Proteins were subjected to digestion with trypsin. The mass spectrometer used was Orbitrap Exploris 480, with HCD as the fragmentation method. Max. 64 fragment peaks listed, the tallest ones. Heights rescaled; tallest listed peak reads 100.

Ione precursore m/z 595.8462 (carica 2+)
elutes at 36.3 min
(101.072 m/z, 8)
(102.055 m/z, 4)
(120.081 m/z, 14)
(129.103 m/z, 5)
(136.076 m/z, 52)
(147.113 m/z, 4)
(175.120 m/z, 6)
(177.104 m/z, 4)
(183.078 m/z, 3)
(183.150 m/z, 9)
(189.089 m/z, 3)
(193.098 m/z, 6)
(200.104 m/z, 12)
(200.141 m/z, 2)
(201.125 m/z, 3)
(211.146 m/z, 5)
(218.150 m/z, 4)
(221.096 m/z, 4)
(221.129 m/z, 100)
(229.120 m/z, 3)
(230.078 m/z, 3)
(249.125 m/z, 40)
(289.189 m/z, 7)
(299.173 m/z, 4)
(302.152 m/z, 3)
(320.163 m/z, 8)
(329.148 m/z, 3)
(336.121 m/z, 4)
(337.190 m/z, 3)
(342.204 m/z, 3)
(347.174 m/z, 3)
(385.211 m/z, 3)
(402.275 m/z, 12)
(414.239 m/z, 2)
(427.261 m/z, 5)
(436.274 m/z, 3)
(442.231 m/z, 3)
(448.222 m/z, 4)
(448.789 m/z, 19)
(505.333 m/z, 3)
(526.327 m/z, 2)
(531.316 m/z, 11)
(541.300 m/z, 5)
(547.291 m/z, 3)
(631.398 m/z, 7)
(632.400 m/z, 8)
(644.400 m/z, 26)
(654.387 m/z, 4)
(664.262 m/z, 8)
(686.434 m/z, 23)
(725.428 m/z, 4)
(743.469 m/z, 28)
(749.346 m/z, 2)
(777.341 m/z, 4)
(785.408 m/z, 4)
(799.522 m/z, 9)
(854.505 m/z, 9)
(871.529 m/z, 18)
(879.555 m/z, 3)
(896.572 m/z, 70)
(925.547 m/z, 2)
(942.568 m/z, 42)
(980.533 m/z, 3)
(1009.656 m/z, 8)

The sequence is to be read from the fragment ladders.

Precursor m/z = 595.8462, charge = 2+, neutral mass = 1189.678 Da.

Beginning at water plus a proton (19.018), read the y ions from the C-terminus:
y1 147.113: +128.095 = K
y2 218.150: +71.037 = A
y3 289.189: +71.039 = A
y4 402.275: +113.086 = L/I
y5 531.316: +129.041 = E
y6 644.400: +113.084 = L/I
y7 743.469: +99.069 = V
y8 871.529: +128.060 = Q
y9 942.568: +71.039 = A
Delta (MH+ - last y): 248.12 = a gap that may be F + T (this step gives no order)

b series | from N-terminus | start H+ (1.007):
b2 249.125: +248.118 = a gap that may be F + T (this step gives no order)
b3 320.163: +71.038 = A
b4 448.222: +128.059 = Q
b5 547.291: +99.069 = V

Partial sequence: (248.118 Da)AQVLELAAK. Read L as L or I.

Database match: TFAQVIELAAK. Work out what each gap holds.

- TF: calculated 248.116, observed 248.118
Its calculated mass is 1189.671 Da, and the precursor gives 1189.678.

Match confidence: firm
Fragment ions: 101.07 is imm Q; 102.06 is imm E; 120.08 is imm F; 129.10 is y1-H2O+; 147.11 is y1+; 200.10 is int(AQ); 200.14 is y2-H2O+; 201.13 is y2-NH3+; 218.15 is y2+; 221.13 is a2+; 249.13 is b2+; 289.19 is y3+; 299.17 is int(AQV); 302.15 is b3-H2O+; 320.16 is b3+; 342.20 is int(VIE); 347.17 is int(FAQ); 385.21 is int(ELAA); 402.28 is y4+; 427.26 is y8-H2O++; 448.22 is b4+; 531.32 is y5+; 547.29 is b5+; 644.40 is y6+; 743.47 is y7+; 854.51 is y8-NH3+; 871.53 is y8+; 925.55 is y9-NH3+; 942.57 is y9+